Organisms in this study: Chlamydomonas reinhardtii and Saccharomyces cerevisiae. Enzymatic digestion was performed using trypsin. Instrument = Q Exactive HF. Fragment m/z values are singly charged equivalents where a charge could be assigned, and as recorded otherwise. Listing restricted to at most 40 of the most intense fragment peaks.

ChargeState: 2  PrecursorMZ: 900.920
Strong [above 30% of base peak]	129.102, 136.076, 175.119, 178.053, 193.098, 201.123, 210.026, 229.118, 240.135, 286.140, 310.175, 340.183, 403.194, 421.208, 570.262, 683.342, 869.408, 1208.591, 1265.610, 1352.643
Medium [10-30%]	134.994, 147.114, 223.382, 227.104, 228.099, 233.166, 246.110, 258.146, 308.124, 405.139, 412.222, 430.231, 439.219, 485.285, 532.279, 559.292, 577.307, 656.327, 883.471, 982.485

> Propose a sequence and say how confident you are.
#1 IDGYSGPELGELMEKY (99%)

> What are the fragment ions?
310.175 y(2)
439.219 y(3)
570.262 y(4)
683.342 y(5)
869.408 y(7)
982.485 y(8)
1208.591 y(10)
1265.610 y(11)
1352.643 y(12)
229.118 b(2)
286.140 b(3)
421.208 y(3)-18
201.123 a(2)
258.146 a(3)
227.104 int(PE)
308.124 int(GYS)
136.076 Y immonium

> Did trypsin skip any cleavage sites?
Missed cleavages: 1; C-terminal to K15.

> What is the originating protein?
Glycine--tRNA ligase 1, mitochondrial (GRS1, P38088, Saccharomyces cerevisiae), residues 198 to 213.